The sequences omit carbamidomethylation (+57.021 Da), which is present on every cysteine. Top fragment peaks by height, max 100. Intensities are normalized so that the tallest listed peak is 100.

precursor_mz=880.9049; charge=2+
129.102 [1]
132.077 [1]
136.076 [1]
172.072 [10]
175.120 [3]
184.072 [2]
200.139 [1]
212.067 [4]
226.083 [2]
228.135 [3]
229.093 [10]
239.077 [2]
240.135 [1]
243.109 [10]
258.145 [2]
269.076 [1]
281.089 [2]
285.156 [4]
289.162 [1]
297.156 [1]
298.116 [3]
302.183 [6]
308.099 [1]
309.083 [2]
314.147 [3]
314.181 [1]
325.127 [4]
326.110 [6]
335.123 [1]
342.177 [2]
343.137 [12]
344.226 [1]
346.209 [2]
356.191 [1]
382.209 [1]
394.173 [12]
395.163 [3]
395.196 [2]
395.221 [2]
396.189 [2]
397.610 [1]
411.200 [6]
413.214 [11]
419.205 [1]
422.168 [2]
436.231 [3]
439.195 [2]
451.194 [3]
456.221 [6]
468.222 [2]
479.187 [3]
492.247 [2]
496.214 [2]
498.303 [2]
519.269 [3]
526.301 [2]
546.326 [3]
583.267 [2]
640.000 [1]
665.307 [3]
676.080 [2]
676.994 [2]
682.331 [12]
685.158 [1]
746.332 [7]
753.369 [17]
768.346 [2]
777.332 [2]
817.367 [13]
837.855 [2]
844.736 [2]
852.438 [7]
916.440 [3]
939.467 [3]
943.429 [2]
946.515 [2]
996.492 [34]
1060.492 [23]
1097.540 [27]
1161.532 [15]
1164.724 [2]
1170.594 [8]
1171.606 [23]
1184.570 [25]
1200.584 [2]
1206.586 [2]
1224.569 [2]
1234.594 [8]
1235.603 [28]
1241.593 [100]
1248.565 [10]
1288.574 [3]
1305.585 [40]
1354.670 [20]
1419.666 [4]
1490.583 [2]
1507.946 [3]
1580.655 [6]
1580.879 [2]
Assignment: NGGNLGSTGSVAYM(ox)FNR
Probability: 99%
Modifications: oxidation on M14
Molecular formula: C73H113N23O26S
Calculated mass: 1759.7948 Da
Share of listed intensity explained: 67%
Source protein: Probable transcriptional regulatory protein FUT82_16160 (yebC, A0A0B7GXH5)
Measured neutral mass: 1759.795 Da
Residues the ladder does not order: N1-G2, G9-S10
Assigned peaks: immonium Y at 136.076, b2 at 172.072, y1 at 175.120, b3-NH3 at 212.067, b3 at 229.093, int LGS-H2O at 240.135, int LGS at 258.145, int GNL at 285.156, y2 at 289.162, b4-H2O at 325.127, b4-NH3 at 326.110, int GGNL at 342.177, b4 at 343.137, y3-NH3 at 419.205, y3 at 436.231, b5-NH3 at 439.195, b5 at 456.221, b6-NH3 at 496.214, y4-CH4SO at 519.269, y4 at 583.267, y5-CH4SO at 682.331, y5 at 746.332, y6-CH4SO at 753.369, y6 at 817.367, y7-CH4SO at 852.438, y7 at 916.440, y8-CH4SO at 939.467, y9-CH4SO at 996.492, y9 at 1060.492, y10-CH4SO at 1097.540, y10 at 1161.532, y11-CH4SO at 1184.570, y12-CH4SO at 1241.593, y11 at 1248.565, y12-NH3 at 1288.574, y12 at 1305.585, y13-CH4SO at 1354.670

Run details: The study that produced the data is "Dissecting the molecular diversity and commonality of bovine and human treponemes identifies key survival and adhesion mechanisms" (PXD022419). Sample conditions: organism: Treponema phagedenis; material: cell pellet. Cleavage enzyme: trypsin. Instrument | Q Exactive.